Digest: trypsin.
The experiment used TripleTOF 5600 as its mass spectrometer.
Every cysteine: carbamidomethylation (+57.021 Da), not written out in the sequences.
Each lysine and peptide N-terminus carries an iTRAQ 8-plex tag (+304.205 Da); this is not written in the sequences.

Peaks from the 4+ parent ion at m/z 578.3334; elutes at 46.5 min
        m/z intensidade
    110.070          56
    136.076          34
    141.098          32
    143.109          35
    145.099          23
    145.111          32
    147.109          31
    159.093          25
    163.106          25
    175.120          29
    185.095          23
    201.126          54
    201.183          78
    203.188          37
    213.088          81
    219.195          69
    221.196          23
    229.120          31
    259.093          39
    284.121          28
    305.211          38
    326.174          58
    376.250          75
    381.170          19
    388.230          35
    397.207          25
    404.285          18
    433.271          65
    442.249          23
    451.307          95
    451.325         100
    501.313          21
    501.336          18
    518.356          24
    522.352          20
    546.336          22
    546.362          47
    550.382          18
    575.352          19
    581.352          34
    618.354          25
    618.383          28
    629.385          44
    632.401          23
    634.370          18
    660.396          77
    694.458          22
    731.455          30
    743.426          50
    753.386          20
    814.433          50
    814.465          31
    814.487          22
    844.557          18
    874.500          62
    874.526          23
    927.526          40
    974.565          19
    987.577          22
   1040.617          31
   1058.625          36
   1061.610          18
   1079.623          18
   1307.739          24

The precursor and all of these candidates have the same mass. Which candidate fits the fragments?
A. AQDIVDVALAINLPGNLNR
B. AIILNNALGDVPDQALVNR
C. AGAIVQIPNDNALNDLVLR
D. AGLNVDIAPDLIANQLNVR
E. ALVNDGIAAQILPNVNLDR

AGLNVDIAPDLIANQLNVR, choice D. Matched b and y ions per candidate: 2 for A, 4 for B, 3 for C, 15 for D and 5 for E.

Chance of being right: 0.99
Peaks accounted for: 175.120 is y1 +R, 388.230 is y3 +NV, 501.313 is y4 +L, 629.385 is y5 +Q, 743.426 is y6 +N, 814.465 is y7 +A, 927.526 is y8 +I, 1040.617 is y9 +L, 376.250 is b1 +A, 433.271 is b2 +G, 546.362 is b3 +L, 660.396 is b4 +N, 874.500 is b6 +VD, 987.577 is b7 +I, 1058.625 is b8 +A, 518.356 is a3, 632.401 is a4, 326.174 is internal-PDL, 397.207 is internal-DIAP, 305.211 is intact tag